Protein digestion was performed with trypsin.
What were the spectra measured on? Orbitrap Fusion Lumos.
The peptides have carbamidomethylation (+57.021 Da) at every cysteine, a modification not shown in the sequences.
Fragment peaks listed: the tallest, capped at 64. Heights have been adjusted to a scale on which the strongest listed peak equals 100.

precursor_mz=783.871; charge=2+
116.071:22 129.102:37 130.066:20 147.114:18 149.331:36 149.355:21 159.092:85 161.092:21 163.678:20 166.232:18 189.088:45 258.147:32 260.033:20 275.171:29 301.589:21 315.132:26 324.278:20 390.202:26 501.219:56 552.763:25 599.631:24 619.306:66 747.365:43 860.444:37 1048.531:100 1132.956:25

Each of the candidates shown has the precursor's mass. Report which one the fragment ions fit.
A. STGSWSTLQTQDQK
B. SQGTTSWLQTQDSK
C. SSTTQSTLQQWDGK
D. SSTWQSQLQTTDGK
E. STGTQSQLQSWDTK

Answer A: STGSWSTLQTQDQK. The matched b and y ions number 8 for A, 1 for B, 1 for C, 1 for D and 2 for E.

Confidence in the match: secure
What each peak is: 129.10 [y(1)-H2O+]; 147.11 [y(1)+]; 159.09 [immonium W]; 161.09 [a(2)+]; 189.09 [b(2)+]; 258.15 [y(2)-NH3+]; 275.17 [y(2)+]; 315.13 [b(4)-H2O+]; 390.20 [y(3)+]; 619.31 [y(5)+]; 747.37 [y(6)+]; 860.44 [y(7)+]; 1048.53 [y(9)+]